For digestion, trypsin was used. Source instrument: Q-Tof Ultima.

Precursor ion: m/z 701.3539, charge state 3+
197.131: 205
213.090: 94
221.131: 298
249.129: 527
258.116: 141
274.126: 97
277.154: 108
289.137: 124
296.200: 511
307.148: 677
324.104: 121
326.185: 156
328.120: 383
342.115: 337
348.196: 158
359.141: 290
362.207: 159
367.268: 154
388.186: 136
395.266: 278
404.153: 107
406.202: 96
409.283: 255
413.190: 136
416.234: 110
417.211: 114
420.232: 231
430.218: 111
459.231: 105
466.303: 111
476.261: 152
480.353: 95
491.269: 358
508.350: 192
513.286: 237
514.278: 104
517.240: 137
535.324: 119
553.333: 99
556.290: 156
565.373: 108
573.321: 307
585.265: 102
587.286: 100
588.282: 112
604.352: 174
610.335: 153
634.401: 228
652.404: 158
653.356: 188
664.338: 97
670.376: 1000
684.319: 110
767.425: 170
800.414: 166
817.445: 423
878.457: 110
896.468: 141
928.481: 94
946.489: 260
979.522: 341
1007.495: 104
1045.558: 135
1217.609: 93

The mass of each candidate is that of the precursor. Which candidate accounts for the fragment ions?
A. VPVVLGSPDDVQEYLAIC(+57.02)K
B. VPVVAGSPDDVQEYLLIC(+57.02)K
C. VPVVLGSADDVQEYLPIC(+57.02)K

A fits best.

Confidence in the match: high
Fragment assignments: 307.148: y2, 420.232: y3, 491.269: y4, 604.352: y5, 767.425: y6, 896.468: y7, 197.131: b2, 296.200: b3, 395.266: b4, 508.350: b5, 565.373: b6, 652.404: b7, 979.522: b10, 289.137: y2-H2O, 878.457: y7-H2O, 1007.495: y8-NH3, 634.401: b7-H2O, 367.268: a4, 480.353: a5, 328.120: internal PDD, 348.196: internal YLA, 388.186: internal EYL-H2O, 406.202: internal EYL, 409.283: internal PVVL, 466.303: internal PVVLG, 553.333: internal PVVLGS